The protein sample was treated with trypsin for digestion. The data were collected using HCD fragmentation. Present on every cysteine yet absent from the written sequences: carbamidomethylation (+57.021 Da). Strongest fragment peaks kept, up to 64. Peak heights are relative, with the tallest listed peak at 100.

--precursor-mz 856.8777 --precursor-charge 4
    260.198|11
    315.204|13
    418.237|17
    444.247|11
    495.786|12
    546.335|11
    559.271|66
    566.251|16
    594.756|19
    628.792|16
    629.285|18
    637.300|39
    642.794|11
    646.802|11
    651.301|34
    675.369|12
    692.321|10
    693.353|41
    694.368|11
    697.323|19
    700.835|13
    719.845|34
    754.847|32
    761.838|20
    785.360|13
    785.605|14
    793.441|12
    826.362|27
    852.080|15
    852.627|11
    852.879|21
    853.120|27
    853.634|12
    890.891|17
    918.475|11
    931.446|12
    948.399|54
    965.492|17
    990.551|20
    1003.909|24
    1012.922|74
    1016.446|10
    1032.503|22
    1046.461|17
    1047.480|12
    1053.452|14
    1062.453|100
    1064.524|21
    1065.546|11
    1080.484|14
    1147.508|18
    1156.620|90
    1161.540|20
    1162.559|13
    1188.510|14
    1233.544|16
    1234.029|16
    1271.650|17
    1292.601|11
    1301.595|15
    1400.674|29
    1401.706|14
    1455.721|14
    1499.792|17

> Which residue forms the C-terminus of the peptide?
Arginine (R).

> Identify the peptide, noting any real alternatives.
1. WTHDKYQGDGIVEDEEETMENNEEKKDR | very strong

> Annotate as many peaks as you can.
ion	m/z
y17 2+	1062.453
y16 2+	1012.922
y15 2+	948.399
b11 2+	651.301
b12	1400.674
y13 2+	826.362
y16-H2O 2+	1003.909
y8	1032.503
precursor-NH3 4+ M+1	852.879
y12 2+	761.838
y9	1161.540
y11 2+	697.323
b10 2+	594.756
y19 2+	1147.508
y14 2+	890.891
y3	418.237
y26 3+	1046.461
y21 2+	1233.544
b9 2+	566.251
b11	1301.595
y17-H2O 2+	1053.452
b10	1188.510
b12 2+	700.835
y5	675.369
y7	918.475
y10	1292.601
b11-NH3 2+	642.794
precursor-NH3 4+	852.627
y4	546.335
y10 2+	646.802
b8	1016.446
b12-NH3 2+	692.321

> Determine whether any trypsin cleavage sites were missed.
The sequence shows 3: after K5, K25 and K26.